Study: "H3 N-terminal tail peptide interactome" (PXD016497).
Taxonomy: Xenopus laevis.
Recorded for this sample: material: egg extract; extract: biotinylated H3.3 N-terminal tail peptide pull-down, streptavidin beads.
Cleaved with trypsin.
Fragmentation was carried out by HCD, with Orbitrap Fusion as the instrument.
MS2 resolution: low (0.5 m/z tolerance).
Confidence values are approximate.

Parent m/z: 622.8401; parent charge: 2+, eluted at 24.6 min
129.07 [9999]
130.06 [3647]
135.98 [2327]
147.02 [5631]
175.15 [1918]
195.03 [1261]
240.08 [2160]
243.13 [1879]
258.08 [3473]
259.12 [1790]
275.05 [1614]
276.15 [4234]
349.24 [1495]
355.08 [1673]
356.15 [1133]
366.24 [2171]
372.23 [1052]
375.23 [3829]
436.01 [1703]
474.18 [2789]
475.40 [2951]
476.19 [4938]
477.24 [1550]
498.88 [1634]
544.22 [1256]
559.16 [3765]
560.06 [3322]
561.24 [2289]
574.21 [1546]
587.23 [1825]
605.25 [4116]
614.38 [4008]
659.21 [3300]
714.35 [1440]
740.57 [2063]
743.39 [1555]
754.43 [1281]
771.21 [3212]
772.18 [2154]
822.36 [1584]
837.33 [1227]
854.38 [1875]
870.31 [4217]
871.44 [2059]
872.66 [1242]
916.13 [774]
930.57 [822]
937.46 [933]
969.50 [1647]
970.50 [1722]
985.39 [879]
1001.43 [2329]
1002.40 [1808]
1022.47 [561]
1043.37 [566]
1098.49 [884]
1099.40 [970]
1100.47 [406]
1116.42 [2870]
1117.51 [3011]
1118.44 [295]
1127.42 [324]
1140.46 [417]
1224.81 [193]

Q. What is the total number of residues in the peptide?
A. It contains 11 residues.

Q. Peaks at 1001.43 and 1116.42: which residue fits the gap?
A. The interval measures 114.99 and matches aspartate (D), residue mass 115.03.

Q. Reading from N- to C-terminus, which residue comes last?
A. K, that is, lysine.

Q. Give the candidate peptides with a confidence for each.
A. KDEELGVVVEK (0.99)

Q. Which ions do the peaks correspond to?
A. 129.07: y1-18, 147.02: y1, 276.15: y2, 870.31: b8, 375.23: y3, 559.16: y10^2, 258.08: y2-18, 771.21: b7, 1116.42: y10, 474.18: y4, 1001.43: y9, 871.44: b8 isotope, 854.38: y8-18, 587.23: a5, 1002.40: y9 isotope, 355.08: b3-18, 969.50: b9, 743.39: y7, 372.23: y7^2, 1098.49: b10